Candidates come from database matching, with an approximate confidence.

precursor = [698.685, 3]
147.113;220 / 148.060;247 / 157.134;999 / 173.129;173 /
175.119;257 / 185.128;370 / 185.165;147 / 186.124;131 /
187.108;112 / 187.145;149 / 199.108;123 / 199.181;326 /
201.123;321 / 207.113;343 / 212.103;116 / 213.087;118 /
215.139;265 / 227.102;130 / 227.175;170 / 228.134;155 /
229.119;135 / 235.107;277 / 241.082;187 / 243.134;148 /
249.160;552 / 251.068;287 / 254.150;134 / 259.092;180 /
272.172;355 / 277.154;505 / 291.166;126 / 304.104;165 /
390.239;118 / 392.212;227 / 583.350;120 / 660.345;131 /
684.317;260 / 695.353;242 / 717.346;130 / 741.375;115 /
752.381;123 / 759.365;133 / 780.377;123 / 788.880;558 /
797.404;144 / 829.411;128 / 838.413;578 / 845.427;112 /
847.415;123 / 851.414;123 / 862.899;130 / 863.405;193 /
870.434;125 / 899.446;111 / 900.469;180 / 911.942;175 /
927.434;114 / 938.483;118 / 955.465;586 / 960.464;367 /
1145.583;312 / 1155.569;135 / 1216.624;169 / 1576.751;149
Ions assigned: 147.113 y1 +K; 291.166 y3 +GS; 392.212 y4 +T; 684.317 y6 +YE; 797.404 y7 +I; 960.464 y8 +Y; 1145.583 y10 +GK; 1216.624 y11 +A; 1576.751 y15; 788.880 y15^2+; 838.413 y16^2+ +V; 911.942 y17^2+ +F; 955.465 y18^2+ +S; 185.128 b2 +AI; 780.377 y7-NH3; 829.411 y16-H2O^2+; 254.150 b3-H2O; 759.365 b8-H2O; 157.134 a2; 173.129 int(IS-CO); 186.124 int(GK); 201.123 int(IS); 207.113 int(SF-CO); 235.107 int(SF); 249.160 int(YI-CO); 277.154 int(YI)
Sequence: AISFVGSDTAGKYIYETGSK
Match probability: 0.99
Runners-up: none in contention
PTMs: none
Chemical formula: C94H144N22O32
Theoretical neutral mass: 2093.0317 Da
Matched intensity: 56%
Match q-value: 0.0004

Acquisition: Sample source (organism): Pocillopora acuta. The sample: material: whole larvae (pool of 10); time: planula larva. The peptides result from digestion with trypsin. Fragmentation by HCD; spectra measured on Q Exactive HF.